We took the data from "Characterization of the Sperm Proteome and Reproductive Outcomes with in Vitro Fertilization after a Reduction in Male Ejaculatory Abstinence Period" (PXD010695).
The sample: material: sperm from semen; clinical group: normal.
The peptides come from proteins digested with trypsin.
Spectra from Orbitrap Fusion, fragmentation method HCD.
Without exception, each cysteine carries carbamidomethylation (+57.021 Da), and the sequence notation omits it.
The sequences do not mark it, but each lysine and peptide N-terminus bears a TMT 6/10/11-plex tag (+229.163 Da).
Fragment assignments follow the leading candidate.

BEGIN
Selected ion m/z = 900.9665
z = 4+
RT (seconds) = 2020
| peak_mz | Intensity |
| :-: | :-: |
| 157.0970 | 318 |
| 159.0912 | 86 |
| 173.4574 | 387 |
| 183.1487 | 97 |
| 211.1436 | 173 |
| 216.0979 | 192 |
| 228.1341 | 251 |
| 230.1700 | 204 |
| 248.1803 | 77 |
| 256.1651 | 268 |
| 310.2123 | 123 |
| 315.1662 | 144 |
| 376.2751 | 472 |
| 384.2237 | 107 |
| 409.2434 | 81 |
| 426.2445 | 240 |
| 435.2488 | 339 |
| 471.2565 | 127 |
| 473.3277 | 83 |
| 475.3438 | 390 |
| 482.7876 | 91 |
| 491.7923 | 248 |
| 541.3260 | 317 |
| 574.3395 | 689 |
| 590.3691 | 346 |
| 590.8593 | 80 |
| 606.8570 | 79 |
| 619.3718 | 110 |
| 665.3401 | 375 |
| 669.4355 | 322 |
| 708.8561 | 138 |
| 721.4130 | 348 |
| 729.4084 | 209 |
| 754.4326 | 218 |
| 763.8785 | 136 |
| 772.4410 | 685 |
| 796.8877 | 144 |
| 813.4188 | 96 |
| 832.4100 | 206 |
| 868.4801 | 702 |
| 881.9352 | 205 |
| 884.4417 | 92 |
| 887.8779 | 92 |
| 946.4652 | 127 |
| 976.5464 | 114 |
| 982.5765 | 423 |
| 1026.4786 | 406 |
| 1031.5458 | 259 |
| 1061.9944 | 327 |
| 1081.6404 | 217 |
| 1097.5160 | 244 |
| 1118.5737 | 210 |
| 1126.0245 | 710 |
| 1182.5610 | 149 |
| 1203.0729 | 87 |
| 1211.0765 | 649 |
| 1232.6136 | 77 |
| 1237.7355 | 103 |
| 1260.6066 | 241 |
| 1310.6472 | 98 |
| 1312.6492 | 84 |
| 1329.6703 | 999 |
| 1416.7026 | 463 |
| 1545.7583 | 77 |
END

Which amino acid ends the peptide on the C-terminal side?
Arginine, R.

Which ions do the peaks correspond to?
669.4355 y3; 796.8877 y10++; 832.4100 y11++; 881.9352 y12++; 946.4652 y13++; 1026.4786 y14++; 1061.9944 y15++; 1097.5160 y16++; 1126.0245 y17++; 1182.5610 y18++; 1211.0765 y19++; 1260.6066 y20++; 574.3395 b4; 772.4410 b6; 982.5765 b8; 1081.6404 b9; 1237.7355 b11; 384.2237 y4-NH3++; 754.4326 b6-H2O; 228.1341 internal GLG; 256.1651 internal VVG; 310.2123 internal PLV; 409.2434 internal PTPL; 230.1700 whole tag

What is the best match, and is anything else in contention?
SGTVPTPLVVGLGAACEVAQQEMEYDHKR (confidence 99%)

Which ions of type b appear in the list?
b4, b6, b8, b9 and b11.

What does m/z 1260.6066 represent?
m/z 1260.6066 = y20++; the last 20 residues (VGLGAACEVAQQEMEYDHKR), charge 2+.

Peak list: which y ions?
y3, y10, y11, y12, y13, y14, y15, y16, y17, y18, y19 and y20.